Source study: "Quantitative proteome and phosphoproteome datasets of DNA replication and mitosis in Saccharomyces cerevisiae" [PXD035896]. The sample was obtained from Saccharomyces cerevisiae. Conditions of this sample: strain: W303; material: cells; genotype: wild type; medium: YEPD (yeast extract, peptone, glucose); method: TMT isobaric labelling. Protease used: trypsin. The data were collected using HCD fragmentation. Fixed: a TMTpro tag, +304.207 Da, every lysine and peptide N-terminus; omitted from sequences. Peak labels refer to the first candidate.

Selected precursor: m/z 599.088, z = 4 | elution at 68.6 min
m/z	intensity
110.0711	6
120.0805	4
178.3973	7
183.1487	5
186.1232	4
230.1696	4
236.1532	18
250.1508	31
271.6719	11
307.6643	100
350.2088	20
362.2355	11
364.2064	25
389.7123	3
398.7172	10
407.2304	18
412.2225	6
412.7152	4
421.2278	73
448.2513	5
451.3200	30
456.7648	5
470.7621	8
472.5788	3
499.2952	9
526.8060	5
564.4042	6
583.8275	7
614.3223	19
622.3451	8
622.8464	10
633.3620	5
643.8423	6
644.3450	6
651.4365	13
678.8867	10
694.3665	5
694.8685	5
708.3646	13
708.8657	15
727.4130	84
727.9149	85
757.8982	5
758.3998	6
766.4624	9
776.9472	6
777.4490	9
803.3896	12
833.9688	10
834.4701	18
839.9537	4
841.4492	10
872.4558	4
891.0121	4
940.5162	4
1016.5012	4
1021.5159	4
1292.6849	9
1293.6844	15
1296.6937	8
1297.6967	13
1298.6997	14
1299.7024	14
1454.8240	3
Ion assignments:
m/z 110.07: immonium H
m/z 250.15: b2++
m/z 307.66: b3++
m/z 362.24: b1+
m/z 364.21: b4++
m/z 412.22: b5-H2O++
m/z 412.72: b5-NH3++
m/z 421.23: b5++
m/z 451.32: y1+
m/z 470.76: b6++
m/z 499.30: b2+
m/z 564.40: y2+
m/z 614.32: b3+
m/z 622.35: y8++
m/z 622.85: y8++ iso1
m/z 651.44: y3+
m/z 678.89: y9++
m/z 708.36: b10++
m/z 708.87: b10++ iso1
m/z 757.90: b11++
m/z 758.40: b11++ iso1
m/z 766.46: y4+
m/z 776.95: y11++
m/z 777.45: y11++ iso1
m/z 833.97: y12++
m/z 834.47: y12++ iso1
m/z 841.45: b5+
m/z 940.52: b6+
Suggested sequence: GHDLNVPLNEVIDSLK and a sodium ion in place of a proton (+21.982 Da), position not fixed by the fragments
ID confidence: strong
Other candidates: none
Protein: Myosin light chain 2 (MLC2, Q06580)
Neutral mass: 2392.323 Da